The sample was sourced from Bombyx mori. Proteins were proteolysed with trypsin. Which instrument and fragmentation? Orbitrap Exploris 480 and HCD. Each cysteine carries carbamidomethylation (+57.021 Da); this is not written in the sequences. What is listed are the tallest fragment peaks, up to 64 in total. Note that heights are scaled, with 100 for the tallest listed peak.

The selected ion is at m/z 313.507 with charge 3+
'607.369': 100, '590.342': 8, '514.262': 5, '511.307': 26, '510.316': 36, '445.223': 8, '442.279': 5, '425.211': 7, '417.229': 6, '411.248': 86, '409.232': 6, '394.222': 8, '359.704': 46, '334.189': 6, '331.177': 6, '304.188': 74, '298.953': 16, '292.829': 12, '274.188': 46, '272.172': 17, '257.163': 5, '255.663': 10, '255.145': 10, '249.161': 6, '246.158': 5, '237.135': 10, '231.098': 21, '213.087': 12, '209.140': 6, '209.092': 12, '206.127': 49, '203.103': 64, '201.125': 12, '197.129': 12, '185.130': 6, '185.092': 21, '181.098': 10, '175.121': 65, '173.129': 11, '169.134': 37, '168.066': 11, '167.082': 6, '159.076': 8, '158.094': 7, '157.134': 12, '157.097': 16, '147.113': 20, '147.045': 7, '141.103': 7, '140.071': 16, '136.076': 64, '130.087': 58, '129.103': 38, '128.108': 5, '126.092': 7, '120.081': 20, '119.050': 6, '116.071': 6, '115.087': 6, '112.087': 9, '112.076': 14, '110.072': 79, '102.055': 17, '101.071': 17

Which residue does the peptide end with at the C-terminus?
Arginine [R].

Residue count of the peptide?
Number of residues: 8.

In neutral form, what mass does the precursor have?
Neutral mass: 937.499 Da; formula: (m/z − 1.00728) × 3.

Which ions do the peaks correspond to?
175.121: y1 | 274.188: y2 | 411.248: y3 | 206.127: y3^2+ | 510.316: y4 | 255.663: y4^2+ | 607.369: y5 | 304.188: y5^2+ | 203.103: b2 | 158.094: y1-17 | 257.163: y2-17 | 394.222: y3-17 | 590.342: y5-17 | 359.704: y6-18^2+ | 185.092: b2-18 | 169.134: PV-28 internal | 197.129: PV internal | 209.140: VH-28 internal | 213.087: TE-18 internal | 231.098: TE internal | 237.135: VH internal | 334.189: PVH internal | 102.055: imm E | 110.072: imm H | 112.087: imm R-17

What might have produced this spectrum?
- TTEPVHVR (99%)

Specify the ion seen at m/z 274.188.
Ion: y2. m/z: 274.188. Corresponds to the last 2 residues (VR), charge 1+.

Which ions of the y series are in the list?
y1, y2, y3, y4 and y5.